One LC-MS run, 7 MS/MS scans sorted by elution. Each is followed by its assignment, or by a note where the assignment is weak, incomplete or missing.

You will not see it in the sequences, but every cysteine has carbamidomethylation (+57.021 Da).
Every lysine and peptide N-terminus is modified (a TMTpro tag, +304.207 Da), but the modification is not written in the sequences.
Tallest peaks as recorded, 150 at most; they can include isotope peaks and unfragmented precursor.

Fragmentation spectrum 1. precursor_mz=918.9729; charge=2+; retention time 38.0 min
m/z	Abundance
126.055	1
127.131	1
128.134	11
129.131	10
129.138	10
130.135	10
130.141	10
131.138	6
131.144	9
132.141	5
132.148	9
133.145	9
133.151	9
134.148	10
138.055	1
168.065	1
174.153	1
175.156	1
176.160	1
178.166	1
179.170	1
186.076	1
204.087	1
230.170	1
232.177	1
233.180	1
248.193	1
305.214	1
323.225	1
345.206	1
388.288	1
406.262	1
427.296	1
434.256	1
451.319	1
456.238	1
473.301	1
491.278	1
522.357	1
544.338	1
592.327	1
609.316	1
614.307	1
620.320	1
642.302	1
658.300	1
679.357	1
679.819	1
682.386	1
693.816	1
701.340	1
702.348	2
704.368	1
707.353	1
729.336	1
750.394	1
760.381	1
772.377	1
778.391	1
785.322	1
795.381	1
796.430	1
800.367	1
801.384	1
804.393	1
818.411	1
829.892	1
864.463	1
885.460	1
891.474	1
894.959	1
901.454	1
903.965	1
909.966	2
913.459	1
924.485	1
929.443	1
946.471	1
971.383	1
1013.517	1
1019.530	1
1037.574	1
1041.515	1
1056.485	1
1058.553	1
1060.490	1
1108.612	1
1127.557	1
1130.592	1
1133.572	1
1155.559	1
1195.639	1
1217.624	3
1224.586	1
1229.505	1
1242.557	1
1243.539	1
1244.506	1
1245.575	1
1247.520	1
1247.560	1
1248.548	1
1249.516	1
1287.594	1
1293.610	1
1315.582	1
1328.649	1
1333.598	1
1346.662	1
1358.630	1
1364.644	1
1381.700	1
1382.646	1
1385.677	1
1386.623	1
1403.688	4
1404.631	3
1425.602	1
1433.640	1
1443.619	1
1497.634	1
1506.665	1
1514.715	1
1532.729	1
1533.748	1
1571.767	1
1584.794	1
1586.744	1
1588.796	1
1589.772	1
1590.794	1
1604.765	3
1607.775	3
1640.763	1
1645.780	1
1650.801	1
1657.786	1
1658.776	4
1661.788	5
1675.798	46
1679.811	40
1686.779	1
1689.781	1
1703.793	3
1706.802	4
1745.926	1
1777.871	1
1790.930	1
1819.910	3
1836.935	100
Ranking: none found

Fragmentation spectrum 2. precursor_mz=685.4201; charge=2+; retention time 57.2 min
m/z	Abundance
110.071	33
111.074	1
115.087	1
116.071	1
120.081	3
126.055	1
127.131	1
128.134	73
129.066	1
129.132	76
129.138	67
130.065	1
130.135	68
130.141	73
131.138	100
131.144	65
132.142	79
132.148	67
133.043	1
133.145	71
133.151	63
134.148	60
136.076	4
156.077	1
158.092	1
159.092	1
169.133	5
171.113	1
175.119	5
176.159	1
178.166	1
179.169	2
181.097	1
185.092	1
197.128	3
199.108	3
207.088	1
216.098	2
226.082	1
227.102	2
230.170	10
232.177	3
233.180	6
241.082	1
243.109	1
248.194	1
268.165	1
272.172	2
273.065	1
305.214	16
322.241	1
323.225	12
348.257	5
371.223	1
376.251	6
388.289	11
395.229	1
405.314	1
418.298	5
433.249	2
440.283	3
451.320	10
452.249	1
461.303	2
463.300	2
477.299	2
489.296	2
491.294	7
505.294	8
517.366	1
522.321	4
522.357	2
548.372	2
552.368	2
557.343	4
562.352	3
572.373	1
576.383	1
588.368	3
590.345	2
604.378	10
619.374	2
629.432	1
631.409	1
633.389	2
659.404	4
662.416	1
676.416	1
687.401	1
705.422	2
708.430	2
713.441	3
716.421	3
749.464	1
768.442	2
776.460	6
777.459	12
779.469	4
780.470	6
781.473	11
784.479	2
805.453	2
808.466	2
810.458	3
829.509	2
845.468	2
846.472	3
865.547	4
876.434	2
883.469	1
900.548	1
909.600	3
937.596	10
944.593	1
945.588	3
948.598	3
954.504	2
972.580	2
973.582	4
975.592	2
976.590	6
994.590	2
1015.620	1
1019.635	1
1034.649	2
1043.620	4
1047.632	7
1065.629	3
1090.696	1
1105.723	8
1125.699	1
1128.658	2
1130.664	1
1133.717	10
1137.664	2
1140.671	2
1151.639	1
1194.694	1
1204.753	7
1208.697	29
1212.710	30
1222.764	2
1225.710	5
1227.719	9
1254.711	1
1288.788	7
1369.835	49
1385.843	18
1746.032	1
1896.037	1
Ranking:
1. AEKPVAF	more likely than not, 75%
Peak identities: 131.138 reporter ion, 132.142 reporter ion, 129.132 reporter ion, 130.141 reporter ion, 128.134 reporter ion, 133.145 reporter ion, 130.135 reporter ion, 132.148 reporter ion, 129.138 reporter ion, 131.144 reporter ion, 133.151 reporter ion, 134.148 reporter ion, 1369.835 parent, 305.214 intact tag, 1133.717 b5, 937.596 b3, 505.294 b2, 1105.723 a5, 1204.753 b6, 376.251 b1, 348.257 a1, 865.547 y5, 120.081 F immonium, 909.600 a3, 994.590 y6, 433.249 y4, 1034.649 b4, 477.299 a2, 676.416 parent-H2O²⁺, 127.131 reporter ion

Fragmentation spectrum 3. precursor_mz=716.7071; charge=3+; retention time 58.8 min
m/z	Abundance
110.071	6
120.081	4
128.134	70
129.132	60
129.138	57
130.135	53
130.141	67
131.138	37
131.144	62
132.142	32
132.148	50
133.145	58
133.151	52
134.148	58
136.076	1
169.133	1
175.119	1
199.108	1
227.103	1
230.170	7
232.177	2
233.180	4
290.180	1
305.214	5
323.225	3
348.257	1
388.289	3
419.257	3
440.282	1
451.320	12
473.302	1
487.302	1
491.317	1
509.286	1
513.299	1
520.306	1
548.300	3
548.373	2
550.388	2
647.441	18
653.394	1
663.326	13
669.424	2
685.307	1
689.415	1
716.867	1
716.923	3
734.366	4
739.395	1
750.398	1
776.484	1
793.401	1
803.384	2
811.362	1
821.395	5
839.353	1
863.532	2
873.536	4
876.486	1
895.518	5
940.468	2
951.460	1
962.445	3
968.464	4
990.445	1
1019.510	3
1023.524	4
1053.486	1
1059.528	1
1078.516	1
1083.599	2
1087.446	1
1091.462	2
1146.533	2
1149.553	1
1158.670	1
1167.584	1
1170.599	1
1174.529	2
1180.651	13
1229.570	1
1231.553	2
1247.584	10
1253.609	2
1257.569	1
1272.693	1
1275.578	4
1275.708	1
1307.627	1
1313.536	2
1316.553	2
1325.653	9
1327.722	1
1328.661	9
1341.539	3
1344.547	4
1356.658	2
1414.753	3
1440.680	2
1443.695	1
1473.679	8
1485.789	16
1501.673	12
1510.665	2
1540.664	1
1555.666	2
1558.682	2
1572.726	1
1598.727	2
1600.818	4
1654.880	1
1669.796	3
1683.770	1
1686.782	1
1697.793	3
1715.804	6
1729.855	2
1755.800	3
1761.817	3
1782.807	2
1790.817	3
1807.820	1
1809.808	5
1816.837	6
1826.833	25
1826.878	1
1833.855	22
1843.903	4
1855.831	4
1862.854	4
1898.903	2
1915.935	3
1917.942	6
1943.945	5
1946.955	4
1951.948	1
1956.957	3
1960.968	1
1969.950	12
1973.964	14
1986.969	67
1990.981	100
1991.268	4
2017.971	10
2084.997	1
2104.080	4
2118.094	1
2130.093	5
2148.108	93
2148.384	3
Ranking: unidentified

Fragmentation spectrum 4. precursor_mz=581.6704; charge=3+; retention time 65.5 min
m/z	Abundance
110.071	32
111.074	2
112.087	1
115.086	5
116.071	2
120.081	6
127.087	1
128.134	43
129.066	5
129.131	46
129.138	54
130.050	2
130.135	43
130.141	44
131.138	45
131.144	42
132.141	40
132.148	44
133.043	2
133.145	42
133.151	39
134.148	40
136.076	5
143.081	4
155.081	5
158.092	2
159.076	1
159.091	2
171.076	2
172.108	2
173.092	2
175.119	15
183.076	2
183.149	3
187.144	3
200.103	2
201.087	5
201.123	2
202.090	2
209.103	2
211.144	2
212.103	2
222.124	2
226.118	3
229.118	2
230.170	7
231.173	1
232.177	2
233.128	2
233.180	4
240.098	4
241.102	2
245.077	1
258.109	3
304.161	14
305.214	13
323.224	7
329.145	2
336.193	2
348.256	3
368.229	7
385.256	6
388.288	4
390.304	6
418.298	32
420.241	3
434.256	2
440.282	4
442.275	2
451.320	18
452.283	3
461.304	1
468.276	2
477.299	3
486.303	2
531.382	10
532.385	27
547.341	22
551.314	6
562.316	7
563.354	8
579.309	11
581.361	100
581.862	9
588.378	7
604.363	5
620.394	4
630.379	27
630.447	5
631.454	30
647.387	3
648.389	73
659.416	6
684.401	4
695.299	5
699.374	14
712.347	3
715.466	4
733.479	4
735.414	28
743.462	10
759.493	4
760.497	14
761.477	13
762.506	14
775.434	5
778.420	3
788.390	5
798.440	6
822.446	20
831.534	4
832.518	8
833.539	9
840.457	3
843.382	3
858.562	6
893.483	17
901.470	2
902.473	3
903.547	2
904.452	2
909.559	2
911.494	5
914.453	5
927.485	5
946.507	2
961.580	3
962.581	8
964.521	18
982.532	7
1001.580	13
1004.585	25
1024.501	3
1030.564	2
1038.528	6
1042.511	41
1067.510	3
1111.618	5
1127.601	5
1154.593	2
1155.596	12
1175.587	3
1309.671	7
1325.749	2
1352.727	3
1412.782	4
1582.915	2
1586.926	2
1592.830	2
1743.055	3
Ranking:
1. IETIAASS[Dehydrated]TPTPIR	about even, 60%
2. IETIAAS[Dehydrated]STPTPIR	less likely, 20%
Positional isomers that this scan does not fully resolve.
Peak identities for the first candidate: 648.389 b3, 129.138 reporter ion, 129.131 reporter ion, 131.138 reporter ion, 130.141 reporter ion, 132.148 reporter ion, 130.135 reporter ion, 128.134 reporter ion, 133.145 reporter ion, 131.144 reporter ion, 132.141 reporter ion, 134.148 reporter ion, 133.151 reporter ion, 418.298 b1, 735.414 y7-H2O, 630.379 b3-H2O, 547.341 b2, 822.446 y8-H2O, 964.521 y10-H2O, 893.483 y9-H2O, 175.119 y1, 761.477 b4, 305.214 intact tag, 743.462 b4-H2O, 982.532 y10, 368.229 y3-NH3, 390.304 a1, 385.256 y3, 911.494 y9, 733.479 a4, 240.098 internal SS[Dehydrated]T-H2O, 620.394 a3, 684.401 y6, 840.457 y8, 258.109 internal SS[Dehydrated]T, 903.547 b6, 486.303 y4, 158.092 y1-NH3, 329.145 internal ASS[Dehydrated]T, 112.087 R-NH3 immonium

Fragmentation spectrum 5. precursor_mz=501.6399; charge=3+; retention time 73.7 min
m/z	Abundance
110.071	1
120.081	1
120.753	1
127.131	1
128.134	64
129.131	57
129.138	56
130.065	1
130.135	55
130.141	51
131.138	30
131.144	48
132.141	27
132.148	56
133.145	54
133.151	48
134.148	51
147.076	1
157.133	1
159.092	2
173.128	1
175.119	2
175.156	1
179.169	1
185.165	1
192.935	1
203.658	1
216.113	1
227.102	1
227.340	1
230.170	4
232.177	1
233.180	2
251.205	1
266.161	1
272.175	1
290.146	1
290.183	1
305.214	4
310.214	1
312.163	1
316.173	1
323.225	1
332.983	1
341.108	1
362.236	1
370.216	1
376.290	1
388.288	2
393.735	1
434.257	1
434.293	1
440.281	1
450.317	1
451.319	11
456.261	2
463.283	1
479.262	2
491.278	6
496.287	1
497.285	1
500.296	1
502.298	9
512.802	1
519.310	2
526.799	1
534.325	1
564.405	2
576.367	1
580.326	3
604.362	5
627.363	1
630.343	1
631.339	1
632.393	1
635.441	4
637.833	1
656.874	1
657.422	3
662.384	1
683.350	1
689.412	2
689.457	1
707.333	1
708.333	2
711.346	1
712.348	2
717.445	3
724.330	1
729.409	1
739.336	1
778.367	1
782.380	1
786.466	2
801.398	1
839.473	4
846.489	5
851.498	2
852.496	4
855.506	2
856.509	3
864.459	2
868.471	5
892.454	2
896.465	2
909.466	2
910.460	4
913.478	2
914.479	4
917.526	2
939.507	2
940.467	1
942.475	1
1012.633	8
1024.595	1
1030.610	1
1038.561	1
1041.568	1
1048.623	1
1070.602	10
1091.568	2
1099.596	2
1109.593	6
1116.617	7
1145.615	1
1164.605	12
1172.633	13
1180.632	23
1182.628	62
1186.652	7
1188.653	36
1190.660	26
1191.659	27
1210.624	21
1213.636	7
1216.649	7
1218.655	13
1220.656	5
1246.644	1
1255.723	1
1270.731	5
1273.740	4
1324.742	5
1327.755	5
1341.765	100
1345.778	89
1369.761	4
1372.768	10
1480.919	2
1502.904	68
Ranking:
1. GELLEAIK + a sodium ion in place of a proton (+21.982 Da) (site open)	about even, 40%
Peak identities: 1502.904 parent, 128.134 reporter ion, 129.131 reporter ion, 132.148 reporter ion, 129.138 reporter ion, 130.135 reporter ion, 133.145 reporter ion, 130.141 reporter ion, 134.148 reporter ion, 131.144 reporter ion, 133.151 reporter ion, 131.138 reporter ion, 132.141 reporter ion, 451.319 y1, 1012.633 y6, 491.278 b2, 868.471 b5, 604.362 b3, 305.214 intact tag, 635.441 y3, 717.445 b4, 786.466 y4, 939.507 b6, 564.405 y2, 463.283 a2, 362.236 b1, 576.367 a3, 127.131 reporter ion, 434.293 y1-NH3, 393.735 y4²⁺

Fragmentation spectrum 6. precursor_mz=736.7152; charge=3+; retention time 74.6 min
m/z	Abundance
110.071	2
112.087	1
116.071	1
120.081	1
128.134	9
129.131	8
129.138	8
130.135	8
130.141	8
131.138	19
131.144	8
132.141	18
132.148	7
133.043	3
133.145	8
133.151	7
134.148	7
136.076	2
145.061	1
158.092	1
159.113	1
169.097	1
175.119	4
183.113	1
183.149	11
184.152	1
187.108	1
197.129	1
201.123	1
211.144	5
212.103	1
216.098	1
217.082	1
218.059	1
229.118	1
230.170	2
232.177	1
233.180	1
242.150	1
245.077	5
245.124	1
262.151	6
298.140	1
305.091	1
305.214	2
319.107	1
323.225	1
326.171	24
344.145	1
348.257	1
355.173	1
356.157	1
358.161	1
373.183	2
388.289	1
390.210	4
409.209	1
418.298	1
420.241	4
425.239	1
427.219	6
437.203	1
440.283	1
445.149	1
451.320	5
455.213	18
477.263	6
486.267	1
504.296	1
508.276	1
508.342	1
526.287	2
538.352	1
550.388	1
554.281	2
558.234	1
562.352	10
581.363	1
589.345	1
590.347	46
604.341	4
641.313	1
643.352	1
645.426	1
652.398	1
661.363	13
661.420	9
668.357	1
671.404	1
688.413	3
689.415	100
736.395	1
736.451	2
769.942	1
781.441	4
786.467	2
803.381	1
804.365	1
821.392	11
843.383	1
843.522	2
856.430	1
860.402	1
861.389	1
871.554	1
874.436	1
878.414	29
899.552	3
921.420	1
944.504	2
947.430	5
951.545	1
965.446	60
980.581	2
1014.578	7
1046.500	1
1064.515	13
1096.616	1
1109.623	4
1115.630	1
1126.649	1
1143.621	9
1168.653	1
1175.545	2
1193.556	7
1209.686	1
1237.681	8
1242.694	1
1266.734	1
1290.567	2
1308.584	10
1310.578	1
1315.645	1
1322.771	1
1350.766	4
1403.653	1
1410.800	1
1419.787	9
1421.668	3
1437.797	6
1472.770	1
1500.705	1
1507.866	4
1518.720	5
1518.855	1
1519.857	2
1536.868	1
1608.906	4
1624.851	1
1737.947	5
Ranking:
1. DGLVPLDEVSGCGTLQSR picked at isotope +1	almost certain, 99%
PTMs: only the fixed ones
Explained intensity: 83%
Cleavages seen: 16 of 17
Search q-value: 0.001
Peak identities: 689.415 b4, 965.446 y9, 590.347 b3, 878.414 y8, 326.171 internal PLD, 131.138 reporter ion, 455.213 internal PLDE, 132.141 reporter ion, 661.363 y6, 1064.515 y10, 821.392 y7, 183.149 internal PL-CO, 1308.584 y12, 562.352 a3, 661.420 a4, 1143.621 b8, 128.134 reporter ion, 133.145 reporter ion, 129.131 reporter ion, 131.144 reporter ion, 129.138 reporter ion, 130.141 reporter ion, 130.135 reporter ion, 134.148 reporter ion, 132.148 reporter ion, 133.151 reporter ion, 1014.578 b7, 1193.556 y11, 477.263 b2, 262.151 y2, 211.144 internal PL, 947.430 y9-H2O, 1518.720 y14, 245.077 internal DE, 390.210 y3, 175.119 y1, 420.241 b1, 604.341 y5, 1421.668 y13, 899.552 b6, 133.043 C(cam) immonium, 554.281 internal PLDEV, 1175.545 y11-H2O, 305.214 intact tag, 1290.567 y12-H2O, 786.467 b5, 373.183 y3-NH3, 861.389 y8-NH3, 1046.500 y10-H2O, 1242.694 b9, 229.118 internal LD, 217.082 internal DE-CO, 187.108 internal VS, 641.313 internal PLDEVS, 344.145 internal DEV, 201.123 internal LD-CO, 358.161 internal LDE, 158.092 y1-NH3, 871.554 a6, 184.152 internal PL-CO M+1, 671.404 b4-H2O, 218.059 internal GC, 245.124 y2-NH3, 860.402 y8-H2O, 242.150 internal LQ, 803.381 y7-H2O, 643.352 y6-H2O, 804.365 y7-NH3, 305.091 internal SGC, 425.239 internal VPLD, 169.097 internal VS-H2O, 1115.630 a8, 216.098 internal QS, 159.113 internal VS-CO, 1403.653 y13-H2O, 1500.705 y14-H2O, 145.061 internal SG, 486.267 y4-NH3, 112.087 R-NH3 immonium, 319.107 internal CGT, 197.129 internal VP

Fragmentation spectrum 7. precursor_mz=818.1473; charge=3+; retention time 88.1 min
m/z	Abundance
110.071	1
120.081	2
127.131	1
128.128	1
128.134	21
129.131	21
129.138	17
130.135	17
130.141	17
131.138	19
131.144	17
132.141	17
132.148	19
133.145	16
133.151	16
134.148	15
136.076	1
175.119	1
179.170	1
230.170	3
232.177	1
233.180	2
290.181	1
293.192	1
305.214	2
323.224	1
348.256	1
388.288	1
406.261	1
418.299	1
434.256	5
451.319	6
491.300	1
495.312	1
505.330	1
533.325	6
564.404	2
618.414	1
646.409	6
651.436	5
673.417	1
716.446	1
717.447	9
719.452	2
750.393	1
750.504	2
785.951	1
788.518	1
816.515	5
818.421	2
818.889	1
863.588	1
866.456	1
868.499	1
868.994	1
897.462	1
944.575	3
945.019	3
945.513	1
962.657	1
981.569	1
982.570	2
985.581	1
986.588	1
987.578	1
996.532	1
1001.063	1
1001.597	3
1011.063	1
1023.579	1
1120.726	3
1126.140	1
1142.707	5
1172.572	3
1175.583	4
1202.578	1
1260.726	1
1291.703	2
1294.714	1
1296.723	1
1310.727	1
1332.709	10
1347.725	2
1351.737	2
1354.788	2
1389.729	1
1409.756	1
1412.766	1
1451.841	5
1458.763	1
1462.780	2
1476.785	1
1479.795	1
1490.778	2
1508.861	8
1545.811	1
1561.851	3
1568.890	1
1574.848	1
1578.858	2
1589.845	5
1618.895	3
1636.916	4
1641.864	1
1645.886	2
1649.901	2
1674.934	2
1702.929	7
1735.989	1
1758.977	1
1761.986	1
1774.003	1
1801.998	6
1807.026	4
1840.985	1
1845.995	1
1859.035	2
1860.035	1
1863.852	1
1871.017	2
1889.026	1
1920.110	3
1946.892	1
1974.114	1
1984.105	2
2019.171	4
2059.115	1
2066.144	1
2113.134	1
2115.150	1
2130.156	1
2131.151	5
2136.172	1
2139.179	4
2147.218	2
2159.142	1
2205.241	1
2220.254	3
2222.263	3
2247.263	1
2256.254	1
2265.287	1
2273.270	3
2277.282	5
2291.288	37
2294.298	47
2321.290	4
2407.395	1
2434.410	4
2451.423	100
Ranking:
1. EVIAVQGPPDGTVLVSIK and a sodium ion in place of a proton (+21.982 Da), position not fixed by the fragments	highly likely, 90%
Peak identities: 129.131 reporter ion, 128.134 reporter ion, 131.138 reporter ion, 132.148 reporter ion, 130.135 reporter ion, 129.138 reporter ion, 131.144 reporter ion, 132.141 reporter ion, 130.141 reporter ion, 133.151 reporter ion, 133.145 reporter ion, 134.148 reporter ion, 1332.709 b10, 717.447 b4, 1508.861 y12, 1702.929 b14, 646.409 b3, 451.319 y1, 533.325 b2, 1801.998 b15, 1451.841 y11, 434.256 b1, 816.515 b5, 651.436 y3, 1589.845 b13, 1807.026 y15, 2019.171 y17, 1636.916 y13, 1120.726 y8, 944.575 b6, 1618.895 y13-H2O, 1920.110 y16, 1001.597 b7, 1561.851 a13, 1354.788 y10, 1490.778 b12, 750.504 y4, 1871.017 b16-H2O, 305.214 intact tag, 1462.780 a12, 564.404 y2, 1984.105 b17-H2O, 1674.934 a14, 863.588 y5, 1774.003 a15, 1735.989 y14, 618.414 a3, 868.499 y14²⁺, 505.330 a2, 406.261 a1, 128.128 reporter ion, 1889.026 b16, 1389.729 b11, 127.131 reporter ion, 962.657 y6, 788.518 a5, 868.994 y14²⁺ M+1

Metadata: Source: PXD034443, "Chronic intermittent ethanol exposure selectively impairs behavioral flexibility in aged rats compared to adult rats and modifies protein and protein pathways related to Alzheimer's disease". Origin (species): Rattus norvegicus. Recorded for this sample: material: hippocampus; time: aged (70 weeks old at start); tmt mix: ethanol gavage and water gavage rats; fraction: 17. Digest: trypsin. The mass spectrometer was Q Exactive HF.